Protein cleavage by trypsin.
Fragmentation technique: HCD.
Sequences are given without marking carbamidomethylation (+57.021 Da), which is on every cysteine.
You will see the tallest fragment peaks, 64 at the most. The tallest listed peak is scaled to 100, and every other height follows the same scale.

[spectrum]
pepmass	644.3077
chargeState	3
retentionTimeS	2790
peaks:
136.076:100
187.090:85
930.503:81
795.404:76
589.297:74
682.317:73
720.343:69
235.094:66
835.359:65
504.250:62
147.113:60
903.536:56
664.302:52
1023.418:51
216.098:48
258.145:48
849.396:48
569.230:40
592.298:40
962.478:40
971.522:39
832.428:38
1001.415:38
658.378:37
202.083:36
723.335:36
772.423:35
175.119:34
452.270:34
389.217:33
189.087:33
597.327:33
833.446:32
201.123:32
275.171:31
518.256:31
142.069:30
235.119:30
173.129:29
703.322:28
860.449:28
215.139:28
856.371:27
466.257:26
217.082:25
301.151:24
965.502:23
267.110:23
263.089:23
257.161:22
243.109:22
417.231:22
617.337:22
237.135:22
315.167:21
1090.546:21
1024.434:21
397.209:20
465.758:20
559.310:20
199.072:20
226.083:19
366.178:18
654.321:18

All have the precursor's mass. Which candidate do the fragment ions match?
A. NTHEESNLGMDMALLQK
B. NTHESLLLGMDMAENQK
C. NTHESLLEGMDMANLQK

Select B (NTHESLLLGMDMAENQK).

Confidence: high
Interpreted peaks: {"147.113": "y1", "275.171": "y2", "389.217": "y3", "518.256": "y4", "589.297": "y5", "720.343": "y6", "835.359": "y7", "1023.418": "y9", "216.098": "b2", "569.230": "b5", "682.317": "b6", "795.404": "b7", "965.502": "b9", "257.161": "y2-H2O", "258.145": "y2-NH3", "849.396": "y15-H2O++", "199.072": "b2-NH3", "664.302": "b6-H2O", "654.321": "a6"}